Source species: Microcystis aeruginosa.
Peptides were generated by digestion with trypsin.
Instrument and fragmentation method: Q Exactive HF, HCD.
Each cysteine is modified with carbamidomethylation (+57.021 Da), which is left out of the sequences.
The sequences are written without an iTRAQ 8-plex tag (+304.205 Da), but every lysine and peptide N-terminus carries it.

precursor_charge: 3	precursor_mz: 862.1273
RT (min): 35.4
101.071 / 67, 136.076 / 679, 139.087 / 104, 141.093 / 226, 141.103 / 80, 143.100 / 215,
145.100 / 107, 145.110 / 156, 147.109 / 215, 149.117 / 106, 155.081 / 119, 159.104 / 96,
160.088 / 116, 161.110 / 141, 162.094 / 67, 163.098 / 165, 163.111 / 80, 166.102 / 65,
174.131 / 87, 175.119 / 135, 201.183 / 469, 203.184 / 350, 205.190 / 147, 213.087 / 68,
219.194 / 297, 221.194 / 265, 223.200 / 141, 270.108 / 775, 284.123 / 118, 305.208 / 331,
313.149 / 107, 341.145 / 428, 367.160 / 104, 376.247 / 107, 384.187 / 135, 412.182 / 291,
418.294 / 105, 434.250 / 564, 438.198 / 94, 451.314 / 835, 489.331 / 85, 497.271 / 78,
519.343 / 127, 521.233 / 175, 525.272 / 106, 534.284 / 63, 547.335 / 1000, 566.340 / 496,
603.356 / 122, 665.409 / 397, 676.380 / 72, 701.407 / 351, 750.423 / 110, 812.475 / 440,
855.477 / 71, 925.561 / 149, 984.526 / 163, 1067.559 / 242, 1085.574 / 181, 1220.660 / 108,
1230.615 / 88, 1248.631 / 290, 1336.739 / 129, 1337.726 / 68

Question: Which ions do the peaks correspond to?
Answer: 136.076 is imm(Y) | 155.081 is internal PG | 270.108 is internal PGD | 284.123 is internal PGE | 305.208 is tag ion | 341.145 is internal GPGE | 412.182 is internal PGDAA | 434.250 is b1 | 438.198 is internal PGPGE | 451.314 is y1 | 519.343 is a2 | 547.335 is b2 | 566.340 is y2 | 665.409 is y3 | 701.407 is b4 | 812.475 is y4 | 855.477 is b6 | 925.561 is y5 | 984.526 is b7 | 1067.559 is b8-H2O | 1085.574 is b8 | 1230.615 is b9-H2O | 1248.631 is b9 | 1336.739 is y10

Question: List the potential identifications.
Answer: {"ELPGPGETYPGDAALFVN(deam)K": "99%"}